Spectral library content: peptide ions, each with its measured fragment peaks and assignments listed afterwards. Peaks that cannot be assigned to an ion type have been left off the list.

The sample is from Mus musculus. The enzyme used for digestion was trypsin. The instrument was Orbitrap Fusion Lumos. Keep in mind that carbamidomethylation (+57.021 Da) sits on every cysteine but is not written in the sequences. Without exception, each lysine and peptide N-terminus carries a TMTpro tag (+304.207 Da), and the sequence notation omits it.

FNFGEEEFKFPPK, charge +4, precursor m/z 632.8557
120.0805	78	Imm-F
187.0709	10	GE internal
241.0814	9	EE-18 internal
259.0920	10	EE internal
305.2140	53	cleaved tag
451.3193	95	y1
452.2822	17	b1
548.3721	100	y2
566.3250	60	b2
580.3765	18	FK internal
645.4243	100	y3
685.3979	13	a3
709.4193	13	EFK internal
713.3928	51	b3
753.3881	5	b4-17
770.4141	36	b4
792.4930	9	y4
838.4633	6	EEFK internal
871.4625	4	a5
899.4565	42	b5
1028.4980	20	b6
1157.5397	21	b7
1224.7946	7	y5
1304.6084	5	b8
1708.9139	8	a9
1736.9113	27	b9
Match probability: 99%

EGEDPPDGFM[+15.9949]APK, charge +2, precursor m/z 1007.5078
270.1071	4	PDG internal
305.2135	13	cleaved tag
310.1387	5	DPP internal
367.1606	4	PPDG internal
406.2609	6	a1
434.2564	14	b1
451.3186	11	y1
491.2779	5	b2
514.2289	5	PPDGF internal
548.3718	81	y2
592.3243	6	a3
619.4088	15	y3
620.3205	11	b3
661.2656	3	PPDGFM[+15.9949] internal
702.4464	10	y4-64
717.3359	5	b4-18
735.3468	100	b4
832.3969	4	b5
906.5355	11	y6-64
1044.4771	9	b7
1118.6180	3	y8-64
1215.6674	26	y9-64
1279.6650	8	y9
Match probability: 99%

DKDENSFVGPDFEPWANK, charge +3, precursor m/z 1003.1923
120.0803	10	Imm-F
155.0809	9	GP internal
159.0911	11	Imm-W
185.0915	7	PD-28 internal
213.0864	20	PD internal
256.1436	19	PW-28 internal
270.1077	18	GPD internal
284.1386	20	PW internal
305.2138	43	cleaved tag
355.1763	7	PWA internal
360.1541	7	PDF internal
420.2406	17	b1
451.3191	71	y1
460.2690	9	y5^2
484.2882	21	b3^2
489.1966	6	PDFE internal
548.3346	9	y2-17
565.3618	58	y2
636.3987	66	y3
640.3415	16	b6-18^2
763.4077	5	b8-18^2
800.9227	5	b9^2
822.4775	23	y4
906.9656	13	b11^2
919.5299	100	y5
967.5677	11	b3
1030.5602	5	y6-18
1210.6552	23	b5
1269.6948	5	a6
1297.6859	46	b6
1389.7024	5	y9-18
1416.7582	71	a7
1426.7382	28	b7-18
1444.7532	48	b7
1464.7390	7	y10
1543.8215	35	b8
Match probability: 99%

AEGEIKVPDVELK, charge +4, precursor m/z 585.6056
305.2137	62	cleaved tag
312.1548	14	VPD internal
348.2556	5	a1
376.2507	14	b1
441.1967	11	PDVE internal
451.3190	100	y1
505.2929	13	b2
562.3145	13	b3
564.4026	34	y2
663.3615	15	a4
675.4346	5	y3-18
691.3561	63	b4
693.4449	13	y3
792.5120	5	y4
804.4404	10	b5
907.5350	4	y5
1004.5913	10	y6
1208.7466	15	a6
1236.7415	75	b6
1307.8145	7	a7
1335.8099	16	b7
1547.8885	6	b9
Match probability: 99%

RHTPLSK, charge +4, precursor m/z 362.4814
110.0712	73	Imm-H
200.1295	24	b2^3
231.1613	34	b1^2
305.2126	100	cleaved tag
451.3197	76	y1
461.3153	45	b1
538.3516	37	y2
570.3793	41	a2
581.3476	29	b2-17
598.3742	74	b2
671.4272	30	a3
681.4116	34	b3-18
699.4221	6	b3
Match probability: 95%